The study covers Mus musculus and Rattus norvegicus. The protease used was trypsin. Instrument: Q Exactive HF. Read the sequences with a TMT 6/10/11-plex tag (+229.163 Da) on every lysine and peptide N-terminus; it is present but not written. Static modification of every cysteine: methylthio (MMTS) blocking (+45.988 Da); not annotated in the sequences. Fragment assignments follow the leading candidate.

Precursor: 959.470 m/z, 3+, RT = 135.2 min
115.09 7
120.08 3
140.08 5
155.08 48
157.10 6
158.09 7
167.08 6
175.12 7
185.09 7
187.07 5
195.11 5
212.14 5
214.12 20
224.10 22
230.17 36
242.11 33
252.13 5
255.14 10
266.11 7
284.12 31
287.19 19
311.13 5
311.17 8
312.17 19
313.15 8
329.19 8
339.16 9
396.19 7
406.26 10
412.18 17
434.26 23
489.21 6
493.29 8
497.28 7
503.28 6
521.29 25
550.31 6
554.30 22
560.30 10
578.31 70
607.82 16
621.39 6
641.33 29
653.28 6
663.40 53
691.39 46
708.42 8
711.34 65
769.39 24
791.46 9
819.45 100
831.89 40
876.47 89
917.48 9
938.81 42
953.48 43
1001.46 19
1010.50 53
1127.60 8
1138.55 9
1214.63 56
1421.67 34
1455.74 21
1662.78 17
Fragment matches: y1 = 175.12, y3 = 329.19, y5 = 497.28, y6 = 554.30, y7 = 641.33, y9 = 769.39, y11 = 953.48, y12 = 1010.50, y13 = 1138.55, y16 = 1421.67, y16++ = 711.34, y19 = 1662.78, y19++ = 831.89, b1 = 287.19, b2 = 434.26, b3 = 521.29, b4 = 578.31, b5 = 691.39, b6 = 819.45, b7 = 876.47, b10 = 1127.60, b11 = 1214.63, b14 = 1455.74, y1-NH3 = 158.09, y2-NH3 = 255.14, y3-NH3 = 312.17, b3-H2O = 503.28, b4-H2O = 560.30, a2 = 406.26, a3 = 493.29, a4 = 550.31, a5 = 663.40, a6 = 791.46, internal GP = 155.08, internal SP-CO = 157.10, internal SP-H2O = 167.08, internal SP = 185.09, internal GE = 187.07, internal PP = 195.11, internal PGS-H2O = 224.10, internal PGS = 242.11, internal GPP = 252.13, internal PGE-H2O = 266.11, internal PGE = 284.12, internal PSGA = 313.15, internal PPGS = 339.16, internal PGSPG = 396.19, internal PGEQ = 412.18, imm(F) = 120.08, whole tag = 230.17
Sequence: GFSGLQGPPGSPGSPGEQGPSGASGPAGPR (0.99)
PTMs: only the fixed ones | Monoisotopic mass: 2875.4052 Da | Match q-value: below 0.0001 | Order not shown by the fragments: P8-G10, P12-S14, P15-E17, P20-S21, G22-A23, P26-A27, G28-P29